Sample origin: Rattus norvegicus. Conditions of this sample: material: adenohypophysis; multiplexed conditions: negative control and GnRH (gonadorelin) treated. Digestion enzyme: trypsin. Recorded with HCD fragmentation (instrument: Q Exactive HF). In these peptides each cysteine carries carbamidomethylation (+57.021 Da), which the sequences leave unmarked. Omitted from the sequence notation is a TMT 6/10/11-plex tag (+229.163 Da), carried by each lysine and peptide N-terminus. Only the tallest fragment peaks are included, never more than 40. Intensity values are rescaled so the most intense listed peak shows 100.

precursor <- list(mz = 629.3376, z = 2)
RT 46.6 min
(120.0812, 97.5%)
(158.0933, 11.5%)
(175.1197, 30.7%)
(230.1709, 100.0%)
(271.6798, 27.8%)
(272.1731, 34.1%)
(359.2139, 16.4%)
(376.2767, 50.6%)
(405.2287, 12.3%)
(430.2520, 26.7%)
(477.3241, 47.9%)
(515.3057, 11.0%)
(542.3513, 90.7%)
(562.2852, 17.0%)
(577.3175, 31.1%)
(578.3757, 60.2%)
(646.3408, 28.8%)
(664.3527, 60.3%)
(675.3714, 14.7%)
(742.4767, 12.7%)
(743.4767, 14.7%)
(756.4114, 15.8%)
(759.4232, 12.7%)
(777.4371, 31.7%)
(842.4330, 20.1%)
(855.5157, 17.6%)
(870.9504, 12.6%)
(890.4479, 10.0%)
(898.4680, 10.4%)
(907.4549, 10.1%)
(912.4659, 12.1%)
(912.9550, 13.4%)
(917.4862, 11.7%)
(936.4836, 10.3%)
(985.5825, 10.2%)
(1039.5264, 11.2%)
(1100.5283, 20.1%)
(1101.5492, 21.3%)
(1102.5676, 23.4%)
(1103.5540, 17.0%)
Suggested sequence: SMNIFGGFR
ID confidence: moderate
Alternative assignments: QM(ox)GLFNFR - very low
Measured neutral mass: 1256.661 Da
Matched peaks, assuming the first: 120.0812 (imm(F)); 158.0933 (y1-NH3); 175.1197 (y1); 230.1709 (whole tag); 562.2852 (b3); 675.3714 (b4); 936.4836 (b7)